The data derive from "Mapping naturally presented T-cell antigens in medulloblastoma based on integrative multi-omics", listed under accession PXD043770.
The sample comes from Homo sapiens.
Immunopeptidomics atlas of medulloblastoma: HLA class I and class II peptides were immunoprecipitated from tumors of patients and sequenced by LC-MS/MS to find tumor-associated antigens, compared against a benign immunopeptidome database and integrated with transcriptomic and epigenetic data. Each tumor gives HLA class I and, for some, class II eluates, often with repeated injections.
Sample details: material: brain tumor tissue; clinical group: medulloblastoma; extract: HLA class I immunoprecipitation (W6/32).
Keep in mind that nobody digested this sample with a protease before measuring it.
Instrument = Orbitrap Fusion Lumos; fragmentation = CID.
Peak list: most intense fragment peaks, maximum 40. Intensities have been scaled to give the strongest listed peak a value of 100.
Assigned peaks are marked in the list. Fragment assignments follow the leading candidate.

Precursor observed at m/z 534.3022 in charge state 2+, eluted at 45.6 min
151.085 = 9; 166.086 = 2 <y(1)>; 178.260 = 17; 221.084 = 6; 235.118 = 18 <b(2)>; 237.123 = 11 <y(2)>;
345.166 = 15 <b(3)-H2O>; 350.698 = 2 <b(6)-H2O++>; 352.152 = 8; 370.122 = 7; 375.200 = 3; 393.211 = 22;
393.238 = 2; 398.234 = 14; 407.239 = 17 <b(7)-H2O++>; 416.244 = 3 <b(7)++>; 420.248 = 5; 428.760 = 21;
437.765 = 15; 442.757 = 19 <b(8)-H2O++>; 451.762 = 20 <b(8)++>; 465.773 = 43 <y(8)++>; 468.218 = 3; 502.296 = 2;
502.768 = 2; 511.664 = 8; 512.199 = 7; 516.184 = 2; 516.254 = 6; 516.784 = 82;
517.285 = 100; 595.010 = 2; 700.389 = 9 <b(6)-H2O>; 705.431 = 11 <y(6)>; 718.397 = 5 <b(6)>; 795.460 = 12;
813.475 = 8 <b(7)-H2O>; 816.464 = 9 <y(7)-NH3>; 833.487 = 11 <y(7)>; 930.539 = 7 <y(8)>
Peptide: HPQINKIAF
Conf.: very strong, 99%
PTMs: none
Elemental formula: C50H78N14O12
Calculated mass: 1066.5924 Da
Cleavages seen: 6 of 8
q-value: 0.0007
From protein: Retinaldehyde dehydrogenase 3 (ALDH1A3, P47895)
Location: 247-255
Species: Homo sapiens
Residues the ladder does not order: I4-K6